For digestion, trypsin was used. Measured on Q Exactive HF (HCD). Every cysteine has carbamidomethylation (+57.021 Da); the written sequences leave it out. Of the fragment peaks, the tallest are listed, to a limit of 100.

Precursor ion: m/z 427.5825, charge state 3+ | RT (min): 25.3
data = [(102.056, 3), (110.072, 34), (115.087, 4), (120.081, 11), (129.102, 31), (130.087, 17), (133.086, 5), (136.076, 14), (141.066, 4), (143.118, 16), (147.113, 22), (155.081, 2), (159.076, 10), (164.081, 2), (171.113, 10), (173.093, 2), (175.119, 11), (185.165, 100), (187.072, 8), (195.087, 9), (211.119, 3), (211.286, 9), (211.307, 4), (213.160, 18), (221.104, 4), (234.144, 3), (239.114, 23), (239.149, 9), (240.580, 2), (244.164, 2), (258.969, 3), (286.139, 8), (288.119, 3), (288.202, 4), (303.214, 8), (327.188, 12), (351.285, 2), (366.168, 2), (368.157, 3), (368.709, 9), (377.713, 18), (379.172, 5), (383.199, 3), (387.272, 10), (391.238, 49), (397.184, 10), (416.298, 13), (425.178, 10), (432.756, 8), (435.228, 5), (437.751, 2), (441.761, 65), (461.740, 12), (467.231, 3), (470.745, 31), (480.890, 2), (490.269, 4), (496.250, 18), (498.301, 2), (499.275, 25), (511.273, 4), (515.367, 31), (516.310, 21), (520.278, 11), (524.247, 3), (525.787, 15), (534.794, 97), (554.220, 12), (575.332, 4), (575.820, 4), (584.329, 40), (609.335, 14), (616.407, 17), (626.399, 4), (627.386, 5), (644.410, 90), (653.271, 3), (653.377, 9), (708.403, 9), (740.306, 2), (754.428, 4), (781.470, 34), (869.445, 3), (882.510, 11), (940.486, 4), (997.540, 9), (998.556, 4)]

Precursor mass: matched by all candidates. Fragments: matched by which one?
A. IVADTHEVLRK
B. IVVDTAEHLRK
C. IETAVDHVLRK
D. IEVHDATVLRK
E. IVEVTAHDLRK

A
The matched b and y ions number 14 for A, 6 for B, 5 for C, 6 for D and 6 for E.

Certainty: 0.99
Peak labels: 147.113 (y1), 303.214 (y2), 416.298 (y3), 515.367 (y4), 644.410 (y5), 781.470 (y6), 391.238 (y6 2+), 882.510 (y7), 441.761 (y7 2+), 997.540 (y8), 499.275 (y8 2+), 534.794 (y9 2+), 584.329 (y10 2+), 213.160 (b2), 129.102 (y1-H2O), 130.087 (y1-NH3), 626.399 (y5-H2O), 627.386 (y5-NH3), 432.756 (y7-H2O 2+), 490.269 (y8-H2O 2+), 525.787 (y9-H2O 2+), 575.820 (y10-NH3 2+), 185.165 (a2), 143.118 (internal VA-CO), 159.076 (internal AD-CO), 171.113 (internal VA), 187.072 (internal AD), 211.119 (internal TH-CO), 221.104 (internal TH-H2O), 239.114 (internal TH), 286.139 (internal VAD), 288.119 (internal ADT), 368.157 (internal THE), 425.178 (internal ADTH), 498.301 (internal EVLR), 102.056 (imm E), 110.072 (imm H)